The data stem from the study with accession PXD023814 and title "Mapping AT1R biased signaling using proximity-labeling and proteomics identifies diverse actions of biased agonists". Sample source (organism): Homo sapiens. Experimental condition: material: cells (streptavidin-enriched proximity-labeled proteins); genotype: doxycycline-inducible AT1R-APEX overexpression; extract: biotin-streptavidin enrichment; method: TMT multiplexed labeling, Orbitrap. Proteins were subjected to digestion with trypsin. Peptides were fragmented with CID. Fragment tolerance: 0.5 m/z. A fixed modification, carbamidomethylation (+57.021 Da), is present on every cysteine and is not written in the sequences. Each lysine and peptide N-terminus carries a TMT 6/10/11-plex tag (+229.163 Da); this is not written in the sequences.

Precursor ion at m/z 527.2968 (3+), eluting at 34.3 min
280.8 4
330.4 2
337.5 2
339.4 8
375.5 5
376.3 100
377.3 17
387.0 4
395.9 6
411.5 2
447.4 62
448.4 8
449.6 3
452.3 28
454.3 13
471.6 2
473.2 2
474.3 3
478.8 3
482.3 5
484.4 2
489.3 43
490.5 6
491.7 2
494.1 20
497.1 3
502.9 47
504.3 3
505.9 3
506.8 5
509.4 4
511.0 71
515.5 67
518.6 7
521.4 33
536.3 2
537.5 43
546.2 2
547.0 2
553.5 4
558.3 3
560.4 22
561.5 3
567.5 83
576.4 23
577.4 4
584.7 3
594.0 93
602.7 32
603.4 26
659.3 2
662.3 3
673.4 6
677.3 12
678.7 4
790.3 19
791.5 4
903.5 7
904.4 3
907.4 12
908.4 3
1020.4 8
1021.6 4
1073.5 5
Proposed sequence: GMDEQLTSLK [99%]
Calculated monoisotopic mass: 1578.8693 Da; Precursor error: -0.5 ppm; Bond coverage: 6 of 9; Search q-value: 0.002; Source protein: Utrophin (UTRN, P46939); Organism: Homo sapiens; Neutral mass: 1578.869 Da
Fragment ions: 376.3 -> y1+, 377.3 -> y1+ iso1, 452.3 -> b6++, 489.3 -> y2+, 490.5 -> y2+ iso1, 494.1 -> b7-H2O++ or b7-NH3++, 502.9 -> b7++, 521.4 -> p-H2O+++, 537.5 -> b8-H2O++, 558.3 -> y3-H2O+, 576.4 -> y3+, 577.4 -> y3+ iso1, 594.0 -> b9-H2O++, 602.7 -> b9++, 659.3 -> y4-H2O+, 662.3 -> b4+, 677.3 -> y4+, 790.3 -> b5+, 903.5 -> b6+, 904.4 -> b6+ iso1